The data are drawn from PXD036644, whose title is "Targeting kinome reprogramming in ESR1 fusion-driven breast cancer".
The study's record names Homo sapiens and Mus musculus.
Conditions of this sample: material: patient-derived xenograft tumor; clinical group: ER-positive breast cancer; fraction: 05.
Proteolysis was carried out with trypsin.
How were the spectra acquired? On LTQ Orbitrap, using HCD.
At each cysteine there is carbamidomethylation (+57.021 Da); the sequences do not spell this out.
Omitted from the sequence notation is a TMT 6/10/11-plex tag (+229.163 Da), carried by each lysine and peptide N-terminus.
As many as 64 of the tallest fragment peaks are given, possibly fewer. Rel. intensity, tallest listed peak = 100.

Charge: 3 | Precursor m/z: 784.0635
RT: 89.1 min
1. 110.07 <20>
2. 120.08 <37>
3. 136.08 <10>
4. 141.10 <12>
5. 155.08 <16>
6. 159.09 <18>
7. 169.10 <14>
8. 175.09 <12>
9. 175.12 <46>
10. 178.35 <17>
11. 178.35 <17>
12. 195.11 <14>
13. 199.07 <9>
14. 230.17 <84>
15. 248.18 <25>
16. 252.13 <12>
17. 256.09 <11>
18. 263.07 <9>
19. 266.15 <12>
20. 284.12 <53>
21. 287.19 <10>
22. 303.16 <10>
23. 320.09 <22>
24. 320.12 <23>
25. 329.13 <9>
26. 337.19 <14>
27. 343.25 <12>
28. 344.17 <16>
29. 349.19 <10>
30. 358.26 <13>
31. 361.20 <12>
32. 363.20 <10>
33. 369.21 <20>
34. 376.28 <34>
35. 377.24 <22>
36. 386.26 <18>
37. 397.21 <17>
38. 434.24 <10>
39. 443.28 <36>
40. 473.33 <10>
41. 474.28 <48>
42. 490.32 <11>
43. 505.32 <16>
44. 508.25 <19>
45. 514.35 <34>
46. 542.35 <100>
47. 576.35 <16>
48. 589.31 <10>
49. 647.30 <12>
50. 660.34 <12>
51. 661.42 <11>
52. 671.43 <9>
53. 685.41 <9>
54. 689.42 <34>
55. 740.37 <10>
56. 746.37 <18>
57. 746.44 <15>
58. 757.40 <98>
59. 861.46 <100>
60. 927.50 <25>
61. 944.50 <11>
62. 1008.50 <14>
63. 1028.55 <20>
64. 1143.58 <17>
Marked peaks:
y1 +R	175.12
y2 +W	361.20
y3 +I	474.28
y4 +D	589.31
y5 +A	660.34
y6 +P	757.40
y8 +GI	927.50
y9 +T	1028.55
y10 +D	1143.58
b1 +G	287.19
b2 +V	386.26
b3 +G	443.28
b4 +V	542.35
b5 +F	689.42
b6 +G	746.44
b7 +D	861.46
b8 +M[+15.9949]	1008.50
y2-NH3	344.17
y6-NH3	740.37
b8-CH4SO	944.50
a2	358.26
a4	514.35
a5	661.42
int PA-CO	141.10
int PA	169.10
int DM[+15.9949]	263.07
int PAD	284.12
int GDM[+15.9949]	320.09
int FGD	320.12
int TGIP	369.21
int IPAD	397.21
Imm-F	120.08
Imm-W	159.09
tag ion	230.17
Possible sequences:
- GVGVFGDM[+15.9949]AQDTGIPADIWR, 99%
Formula: C101[13C]4H161N26[15N]O32S
Calculated monoisotopic mass: 2349.1626 Da
Matched intensity: 71%
Bonds covered: 17 of 19
Protein: Methionine--tRNA ligase, cytoplasmic (MARS1, P56192)
Residues: 599-618
Taxon: Homo sapiens
Measured neutral mass: 2349.169 Da
Order not fixed by the main ion series: A9-Q10, G13-I14